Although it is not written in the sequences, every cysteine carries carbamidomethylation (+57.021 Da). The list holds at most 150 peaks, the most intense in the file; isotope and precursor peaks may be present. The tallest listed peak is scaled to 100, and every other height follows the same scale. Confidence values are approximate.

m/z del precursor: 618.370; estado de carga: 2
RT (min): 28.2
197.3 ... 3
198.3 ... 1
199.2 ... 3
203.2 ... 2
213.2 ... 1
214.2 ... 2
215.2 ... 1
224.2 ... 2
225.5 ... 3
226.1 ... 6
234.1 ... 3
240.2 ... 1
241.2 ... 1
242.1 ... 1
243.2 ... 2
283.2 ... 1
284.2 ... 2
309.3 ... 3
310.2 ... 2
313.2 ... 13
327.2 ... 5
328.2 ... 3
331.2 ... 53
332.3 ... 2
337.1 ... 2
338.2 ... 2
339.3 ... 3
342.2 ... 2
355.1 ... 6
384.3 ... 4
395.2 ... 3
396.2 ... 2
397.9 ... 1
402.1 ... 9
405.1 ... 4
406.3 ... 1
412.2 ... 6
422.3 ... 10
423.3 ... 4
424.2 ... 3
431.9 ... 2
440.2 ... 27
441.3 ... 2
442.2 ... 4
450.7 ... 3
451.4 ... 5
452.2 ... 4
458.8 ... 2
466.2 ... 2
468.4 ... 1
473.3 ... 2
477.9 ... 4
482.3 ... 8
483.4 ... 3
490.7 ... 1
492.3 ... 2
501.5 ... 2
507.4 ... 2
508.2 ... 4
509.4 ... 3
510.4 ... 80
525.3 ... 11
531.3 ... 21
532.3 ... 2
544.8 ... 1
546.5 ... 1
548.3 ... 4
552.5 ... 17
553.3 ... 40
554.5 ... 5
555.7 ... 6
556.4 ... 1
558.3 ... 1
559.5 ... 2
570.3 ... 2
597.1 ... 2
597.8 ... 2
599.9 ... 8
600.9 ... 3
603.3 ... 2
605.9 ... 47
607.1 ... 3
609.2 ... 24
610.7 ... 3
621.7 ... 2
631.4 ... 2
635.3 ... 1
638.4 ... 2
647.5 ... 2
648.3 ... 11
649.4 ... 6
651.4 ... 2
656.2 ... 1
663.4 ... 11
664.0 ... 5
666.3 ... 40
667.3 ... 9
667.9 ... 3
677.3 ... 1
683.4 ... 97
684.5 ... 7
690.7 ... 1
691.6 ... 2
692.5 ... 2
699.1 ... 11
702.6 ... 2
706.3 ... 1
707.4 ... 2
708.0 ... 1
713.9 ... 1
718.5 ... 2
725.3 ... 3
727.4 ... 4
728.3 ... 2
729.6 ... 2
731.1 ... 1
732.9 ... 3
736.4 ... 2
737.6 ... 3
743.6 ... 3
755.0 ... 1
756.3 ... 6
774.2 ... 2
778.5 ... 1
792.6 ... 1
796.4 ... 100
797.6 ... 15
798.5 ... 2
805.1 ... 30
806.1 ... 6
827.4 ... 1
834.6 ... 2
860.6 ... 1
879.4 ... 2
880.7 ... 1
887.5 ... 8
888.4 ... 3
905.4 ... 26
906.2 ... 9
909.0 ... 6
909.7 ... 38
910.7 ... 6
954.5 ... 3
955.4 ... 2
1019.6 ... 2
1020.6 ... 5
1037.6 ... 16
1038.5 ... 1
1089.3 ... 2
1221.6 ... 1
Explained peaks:
m/z 234.1: y2
m/z 331.2: y3
m/z 402.1: y4
m/z 473.3: y5
m/z 570.3: y6
m/z 683.4: y7
m/z 796.4: y8
m/z 909.7: y9
m/z 1037.6: y10
m/z 199.2: b2
m/z 327.2: b3
m/z 440.2: b4
m/z 553.3: b5
m/z 666.3: b6
m/z 834.6: b8
m/z 905.4: b9
m/z 313.2: y3-H2O
m/z 1020.6: y10-NH3
m/z 510.4: y10-H2O++
m/z 422.3: b4-H2O
m/z 648.3: b6-H2O
m/z 887.5: b9-H2O
m/z 412.2: a4
m/z 525.3: a5
m/z 638.4: a6
m/z 609.2: p-H2O++
m/z 441.3: b4 M+1
m/z 667.3: b6 M+1
m/z 684.5: y7 M+1
m/z 797.6: y8 M+1
m/z 906.2: b9 M+1
m/z 910.7: y9 M+1
m/z 1038.5: y10 M+1
Top candidate: TPQLIIPAAPSK
Assignment confidence: 0.99
Also possible: none
Backbone bonds with an ion: 9 of 11
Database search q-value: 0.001
Neutral mass: 1234.725 Da
Cleavage: one end was not made by the enzyme
Residues whose order the peaks leave open: T1-P2, S11-K12

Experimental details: Origin (species): Arabidopsis thaliana. Recombinant protein incubated with ATP, separated by SDS-PAGE, in-gel tryptic digestion, LC-MS/MS on an LTQ Orbitrap. Enzyme used for proteolysis: trypsin. Acquisition: CID on LTQ Orbitrap. MS2 resolution: low (0.5 m/z tolerance).